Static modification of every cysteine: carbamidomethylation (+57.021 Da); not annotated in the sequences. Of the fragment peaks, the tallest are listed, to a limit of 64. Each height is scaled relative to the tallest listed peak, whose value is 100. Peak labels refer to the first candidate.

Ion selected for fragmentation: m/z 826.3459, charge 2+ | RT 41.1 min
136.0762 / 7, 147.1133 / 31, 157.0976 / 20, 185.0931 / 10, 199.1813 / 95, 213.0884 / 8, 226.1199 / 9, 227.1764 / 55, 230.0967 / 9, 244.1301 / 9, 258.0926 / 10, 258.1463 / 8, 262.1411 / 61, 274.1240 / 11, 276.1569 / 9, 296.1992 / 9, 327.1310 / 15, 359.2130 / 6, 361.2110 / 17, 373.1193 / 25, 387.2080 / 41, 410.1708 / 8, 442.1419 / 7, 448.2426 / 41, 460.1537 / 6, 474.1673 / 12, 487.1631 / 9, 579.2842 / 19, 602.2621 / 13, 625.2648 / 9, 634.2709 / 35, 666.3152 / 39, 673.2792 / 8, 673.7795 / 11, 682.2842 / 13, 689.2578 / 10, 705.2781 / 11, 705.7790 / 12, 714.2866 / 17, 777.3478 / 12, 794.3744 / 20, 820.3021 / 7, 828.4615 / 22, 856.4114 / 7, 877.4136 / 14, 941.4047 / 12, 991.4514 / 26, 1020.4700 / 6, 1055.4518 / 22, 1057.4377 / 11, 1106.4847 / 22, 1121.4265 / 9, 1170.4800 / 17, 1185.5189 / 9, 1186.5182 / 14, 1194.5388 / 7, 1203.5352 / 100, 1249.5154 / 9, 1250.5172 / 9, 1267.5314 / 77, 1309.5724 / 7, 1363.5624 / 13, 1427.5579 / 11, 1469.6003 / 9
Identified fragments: 147.11 (y1), 157.10 (a2), 185.09 (b2), 276.16 (y2), 258.15 (y2-H2O), 442.14 (b4-H2O), 136.08 (immonium Y), 460.15 (b4)
Leading candidate: SPCDSSYSYDTIEK
Confidence in the match: high
Share of listed intensity explained: 8%
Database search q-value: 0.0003
Protein match: Microtubule-associated protein 1B isoform X1 (MAP1B, A0A6J2E0P3)
Neutral mass: 1650.677 Da
Stretches of unproven order: S1-P2, C3-D4, S5-I12

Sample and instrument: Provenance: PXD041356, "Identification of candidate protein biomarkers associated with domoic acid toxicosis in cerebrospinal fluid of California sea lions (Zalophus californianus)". The sample is from Zalophus californianus. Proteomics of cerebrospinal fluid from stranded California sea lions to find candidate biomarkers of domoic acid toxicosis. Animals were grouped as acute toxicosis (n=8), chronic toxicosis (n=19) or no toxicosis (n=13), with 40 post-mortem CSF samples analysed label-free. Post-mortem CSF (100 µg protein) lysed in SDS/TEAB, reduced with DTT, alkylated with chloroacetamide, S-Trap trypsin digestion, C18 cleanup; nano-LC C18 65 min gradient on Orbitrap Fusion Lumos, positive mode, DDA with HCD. Recorded for this sample: material: cerebrospinal fluid; setting: stranded animals in rehabilitation, collected post-mortem. Digestion was done with trypsin. Instrument for these spectra: Orbitrap Fusion Lumos.